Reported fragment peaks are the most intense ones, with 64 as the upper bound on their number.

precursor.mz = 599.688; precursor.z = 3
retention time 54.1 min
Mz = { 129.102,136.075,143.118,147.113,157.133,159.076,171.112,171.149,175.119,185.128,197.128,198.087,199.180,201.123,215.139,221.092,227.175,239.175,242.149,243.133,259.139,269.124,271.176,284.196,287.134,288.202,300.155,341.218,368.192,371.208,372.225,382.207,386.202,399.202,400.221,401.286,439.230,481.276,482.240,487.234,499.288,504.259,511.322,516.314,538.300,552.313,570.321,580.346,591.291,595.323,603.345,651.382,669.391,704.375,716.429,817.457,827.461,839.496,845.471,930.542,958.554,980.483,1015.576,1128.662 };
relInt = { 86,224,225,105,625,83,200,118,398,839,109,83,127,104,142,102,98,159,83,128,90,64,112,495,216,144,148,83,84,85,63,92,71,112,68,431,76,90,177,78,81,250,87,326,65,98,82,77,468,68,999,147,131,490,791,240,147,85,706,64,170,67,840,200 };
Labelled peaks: 175.119: y1, 288.202: y2, 401.286: y3, 516.314: y4, 603.345: y5, 716.429: y6, 845.471: y7, 958.554: y8, 1015.576: y9, 1128.662: y10, 185.128: b2, 284.196: b3, 669.391: b8, 839.496: b10, 271.176: y2-NH3, 499.288: y4-NH3, 827.461: y7-H2O, 580.346: b7-H2O, 651.382: b8-H2O, 157.133: a2, 143.118: int IG-CO, 159.076: int GT, 171.112: int IG, 199.180: int IL-CO, 201.123: int LS, 215.139: int LE-CO, 227.175: int IL, 242.149: int GAI, 243.133: int LE, 287.134: int GTGA, 300.155: int GLE
Peptide: ALVVGTGAIGLELSDILR (0.99)
Chemical formula: C80H141N21O25
Monoisotopic mass: 1796.0407 Da
Intensity explained: 69%
Bonds covered: 12 of 17
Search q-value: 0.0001
Another precursor seems to contribute: YGFPGPFTILISPTMR (3+), giving 221.092: b2, 504.259: y4, 591.291: y5, 704.375: y6, 817.457: y7, 930.542: y8, 980.483: b9

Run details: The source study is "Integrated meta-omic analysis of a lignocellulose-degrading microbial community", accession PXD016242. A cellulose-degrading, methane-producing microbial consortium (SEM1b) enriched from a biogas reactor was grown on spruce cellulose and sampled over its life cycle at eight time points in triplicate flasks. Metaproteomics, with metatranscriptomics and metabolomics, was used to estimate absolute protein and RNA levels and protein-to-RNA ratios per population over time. Cells separated from substrate by centrifugation, bead-beating lysis, SDS-PAGE with each lane cut into 16 slices, in-gel trypsin digestion, C18 desalting; nanoLC-MS/MS on Q Exactive, 90 min gradient, data-dependent top-10, label-free quantification. Conditions of this sample: organism: SEM1b microbial consortium (Ruminiclostridium thermocellum, Coprothermobacter proteolyticus, Methanothermobacter thermautotrophicus and others); material: cells from culture; medium: spruce cellulose medium; time: 18 h. Proteins were proteolysed with trypsin. The fragmentation method was HCD, and the measurements were made on Q Exactive.